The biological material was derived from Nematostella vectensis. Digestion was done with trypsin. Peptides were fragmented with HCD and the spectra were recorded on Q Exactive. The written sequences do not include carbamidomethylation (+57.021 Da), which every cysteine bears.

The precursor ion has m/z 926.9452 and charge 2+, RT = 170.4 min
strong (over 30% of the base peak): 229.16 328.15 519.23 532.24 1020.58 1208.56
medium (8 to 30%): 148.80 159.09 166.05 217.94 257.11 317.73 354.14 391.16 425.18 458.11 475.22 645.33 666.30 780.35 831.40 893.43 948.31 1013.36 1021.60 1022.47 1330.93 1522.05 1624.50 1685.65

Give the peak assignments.
519.23 y4, 666.30 y5, 780.35 y6, 893.43 y7, 1022.47 y8, 1208.56 y9, 257.11 b2, 328.15 b3, 475.22 b4, 532.24 b5, 645.33 b6, 831.40 b7, 159.09 immonium W

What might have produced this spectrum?
  [+42.0106]-VDAFGLWELNFPCSR, probability 0.99

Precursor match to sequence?
From the calculated m/z, 926.9380, an error of +7.8 ppm follows.

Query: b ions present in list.
b2, b3, b4, b5, b6 and b7.

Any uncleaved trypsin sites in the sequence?
The peptide contains none.